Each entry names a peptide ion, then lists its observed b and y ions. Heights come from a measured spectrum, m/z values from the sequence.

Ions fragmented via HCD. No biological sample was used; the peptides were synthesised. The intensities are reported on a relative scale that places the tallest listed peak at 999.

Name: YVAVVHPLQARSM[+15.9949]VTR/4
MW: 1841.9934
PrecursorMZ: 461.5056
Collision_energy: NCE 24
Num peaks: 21
175.119 8 y1
263.139 99 b2
334.176 10 b3
335.190 7 b6++
392.217 32 y10+++
433.245 8 b4
437.903 76 y11+++
440.258 5 b8++
470.926 64 y12+++
482.753 8 y8++
490.262 3 b13+++
503.949 61 y13+++
504.287 38 b9++
527.628 999 y14+++
539.295 38 y9++
539.806 3 b10++
560.651 138 y15+++
587.822 195 y10++
656.351 66 y11++
705.885 34 y12++
755.420 7 y13++

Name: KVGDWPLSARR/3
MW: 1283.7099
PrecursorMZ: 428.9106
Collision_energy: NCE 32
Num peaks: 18
175.119 130 y1
201.632 4 y3++
228.171 17 b2
245.148 7 y4++
301.690 13 y5++
331.220 6 y2
350.217 270 y6++
400.219 21 b4
402.257 17 y3
443.256 999 y7++
489.289 58 y4
500.770 35 y8++
529.281 594 y9++
578.815 602 y10++
586.298 26 b5
602.373 47 y5
699.426 103 y6
1000.532 17 y8

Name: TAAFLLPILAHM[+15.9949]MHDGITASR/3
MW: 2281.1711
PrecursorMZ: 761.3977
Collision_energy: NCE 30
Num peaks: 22
173.092 200 b2
175.119 25 y1
244.129 198 b3
391.198 122 b4
504.282 85 b5
604.341 92 y6
617.366 46 b6
636.285 78 y11++
671.803 81 y12++
719.368 22 y7
728.345 76 y13++
784.887 38 y14++
833.414 999 y15++
856.427 38 y8
889.956 337 y16++
946.498 259 y17++
1011.021 27 b19++
1020.032 193 y18++
1055.550 97 y19++
1134.503 44 y10
1271.562 45 y11
1342.599 25 y12

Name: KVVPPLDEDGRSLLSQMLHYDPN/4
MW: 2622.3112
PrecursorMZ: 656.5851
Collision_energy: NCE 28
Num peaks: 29
133.061 163 y1
212.650 17 b4++
228.171 34 b2
230.114 386 y2
261.176 34 b5++
327.239 290 b3
345.140 25 y3
424.292 144 b4
521.345 24 b5
536.298 14 b15+++
634.429 43 b6
645.263 20 y5
647.344 71 b12++
703.886 271 b13++
706.045 60 b19+++
749.456 34 b7
758.347 37 y6
760.428 219 b14++
766.367 47 y20+++
798.742 999 b21+++
803.944 91 b15++
831.093 100 b22+++
867.973 106 b16++
889.387 42 y7
933.493 31 b17++
937.939 16 y16++
990.035 41 b18++
993.525 29 b9
995.452 45 y17++

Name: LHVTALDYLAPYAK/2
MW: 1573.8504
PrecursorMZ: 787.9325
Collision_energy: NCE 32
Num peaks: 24
147.113 39 y1
218.150 124 y2
251.150 999 b2
350.219 384 b3
381.213 47 y3
451.266 46 b4
457.243 11 b8++
478.266 730 y4
513.785 9 b9++
522.303 68 b5
549.303 205 y5
662.387 53 y6
731.390 79 y13++
750.414 58 b7
825.451 80 y7
913.478 71 b8
940.477 67 y8
1026.562 35 b9
1053.562 77 y9
1097.599 59 b10
1124.599 72 y10
1225.646 228 y11
1324.715 188 y12
1428.752 4 b13

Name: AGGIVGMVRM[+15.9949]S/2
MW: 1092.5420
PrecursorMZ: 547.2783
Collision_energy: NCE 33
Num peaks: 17
106.050 20 y1
129.066 44 b2
186.087 220 b3
253.085 25 y2
299.171 379 b4
320.151 7 y5++
409.186 89 y3
455.261 13 b6
508.255 130 y4
586.302 8 b7
639.295 122 y5
696.317 999 y6
795.385 790 y7
841.471 15 b9
908.469 19 y8
965.491 25 y9
1022.512 16 y10

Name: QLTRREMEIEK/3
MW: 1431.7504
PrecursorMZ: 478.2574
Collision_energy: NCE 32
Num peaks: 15
147.113 347 y1
242.150 11 b2
276.155 40 y2
328.204 12 b5++
389.239 33 y3
392.725 49 b6++
458.245 35 b7++
467.737 10 y7++
499.299 7 b4
518.282 19 y4
522.766 866 b8++
579.308 315 b9++
596.311 17 y9++
643.830 999 b10++
649.323 12 y5

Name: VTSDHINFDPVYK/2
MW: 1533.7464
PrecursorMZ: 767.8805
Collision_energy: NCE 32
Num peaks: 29
147.113 284 y1
201.123 87 b2
310.176 927 y2
384.188 6 b7++
403.182 22 b4
409.245 62 y3
457.722 5 b8++
506.297 999 y4
515.235 105 b9++
540.241 374 b5
563.762 67 b10++
566.793 100 y9++
613.296 10 b11++
621.324 52 y5
624.306 31 y10++
653.325 297 b6
667.822 81 y11++
718.346 101 y12++
768.393 396 y6
882.436 232 y7
914.437 104 b8
995.520 142 y8
1029.464 634 b9
1126.516 55 b10
1132.579 43 y9
1225.585 139 b11
1247.605 14 y10
1334.638 43 y11
1388.648 27 b12

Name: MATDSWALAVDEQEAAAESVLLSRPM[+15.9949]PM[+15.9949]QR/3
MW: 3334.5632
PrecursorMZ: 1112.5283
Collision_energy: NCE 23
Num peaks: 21
203.085 31 b2
419.159 65 b4
506.192 56 b5
692.271 107 b6
763.308 169 b7
823.921 18 y14++
876.392 183 b8
894.958 43 y16++
947.429 160 b9
959.480 47 y17++
1023.509 60 y18++
1046.498 109 b10
1088.030 175 y19++
1145.544 691 y20++
1195.078 719 y21++
1230.597 999 y22++
1287.139 547 y23++
1322.657 507 y24++
1415.697 124 y25++
1459.213 67 y26++
1517.204 43 b28++